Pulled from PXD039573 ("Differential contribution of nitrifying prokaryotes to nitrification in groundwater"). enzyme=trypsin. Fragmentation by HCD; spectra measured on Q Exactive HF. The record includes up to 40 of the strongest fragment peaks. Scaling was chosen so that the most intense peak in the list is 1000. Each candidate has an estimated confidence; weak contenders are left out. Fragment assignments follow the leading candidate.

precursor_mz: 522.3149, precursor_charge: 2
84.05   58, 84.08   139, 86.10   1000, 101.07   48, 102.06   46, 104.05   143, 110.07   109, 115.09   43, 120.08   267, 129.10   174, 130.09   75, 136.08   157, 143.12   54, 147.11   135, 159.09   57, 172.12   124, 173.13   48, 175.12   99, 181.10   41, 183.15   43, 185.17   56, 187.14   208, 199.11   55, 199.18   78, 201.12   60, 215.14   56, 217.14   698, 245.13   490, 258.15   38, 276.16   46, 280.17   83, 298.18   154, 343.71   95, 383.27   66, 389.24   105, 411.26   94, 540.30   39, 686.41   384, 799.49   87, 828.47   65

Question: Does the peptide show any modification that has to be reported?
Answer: No modifications to list.

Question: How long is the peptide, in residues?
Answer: Residue count: 9.

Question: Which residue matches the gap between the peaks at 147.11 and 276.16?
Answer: Peak-to-peak difference 129.05; matches glutamate (E), residue mass 129.04.

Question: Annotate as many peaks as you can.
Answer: 147.11 y1, 276.16 y2, 389.24 y3, 686.41 y6, 343.71 y6++, 799.49 y7, 245.13 b2, 129.10 y1-H2O, 130.09 y1-NH3, 258.15 y2-H2O, 217.14 a2, 173.13 int(TV-CO), 181.10 int(PT-H2O), 199.11 int(PT), 201.12 int(TV), 280.17 int(PTV-H2O), 298.18 int(PTV), 411.26 int(IPTV), 540.30 int(PTVIE), 84.05 immonium E-H2O, 84.08 immonium K-NH3, 86.10 immonium L/I, 102.06 immonium E, 104.05 immonium M

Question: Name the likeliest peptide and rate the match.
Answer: MLIPTVIEK
How sure: confident, 98%

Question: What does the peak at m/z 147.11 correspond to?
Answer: Peak m/z 147.11 -> y1: the last residue (K), charge 1+.

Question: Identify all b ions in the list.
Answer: b2.